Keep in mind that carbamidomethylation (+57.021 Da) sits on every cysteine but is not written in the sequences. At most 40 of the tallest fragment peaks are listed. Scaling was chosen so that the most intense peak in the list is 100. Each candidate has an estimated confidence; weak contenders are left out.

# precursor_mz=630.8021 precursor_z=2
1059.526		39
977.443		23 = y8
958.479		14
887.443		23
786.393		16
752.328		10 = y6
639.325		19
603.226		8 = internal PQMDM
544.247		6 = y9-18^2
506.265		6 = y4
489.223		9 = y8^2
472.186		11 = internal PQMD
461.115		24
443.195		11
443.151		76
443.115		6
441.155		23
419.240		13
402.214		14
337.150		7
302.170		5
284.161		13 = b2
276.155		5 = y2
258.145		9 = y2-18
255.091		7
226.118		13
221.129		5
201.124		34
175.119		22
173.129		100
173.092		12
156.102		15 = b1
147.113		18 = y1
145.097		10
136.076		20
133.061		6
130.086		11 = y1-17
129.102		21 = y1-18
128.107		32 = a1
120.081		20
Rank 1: (+42.01)-IQPQMDMVEK (90%)
Mods: acetylation on the N-terminus
Chemical formula: C53H89N13O18S2
Calculated mass: 1259.5890 Da
Precursor error: +0.5 ppm
Intensity explained: 27%
Backbone bonds with an ion: 6 of 9
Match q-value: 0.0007
Source protein: Ketosamine-3-kinase (FN3KRP, Q9HA64)
Species: Homo sapiens
Order taken from the database: P3-Q4, M5-D6, M7-V8

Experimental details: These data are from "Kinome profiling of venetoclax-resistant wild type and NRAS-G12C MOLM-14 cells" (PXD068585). Origin (species): Homo sapiens. Cell lysates (1 mg protein) enriched on multiplexed kinase inhibitor beads, eluted, reduced/alkylated, trypsin digested, C18 desalted; 120-min C18 nanoLC gradient, Orbitrap DDA (HCD, 20 dependent scans). Sample conditions: strain: MOLM-14; material: cells; genotype: NRAS G12C; extract: multiplexed kinase inhibitor bead enrichment. Enzymatic digestion was performed using trypsin. Recorded with HCD fragmentation (instrument: Q Exactive HF).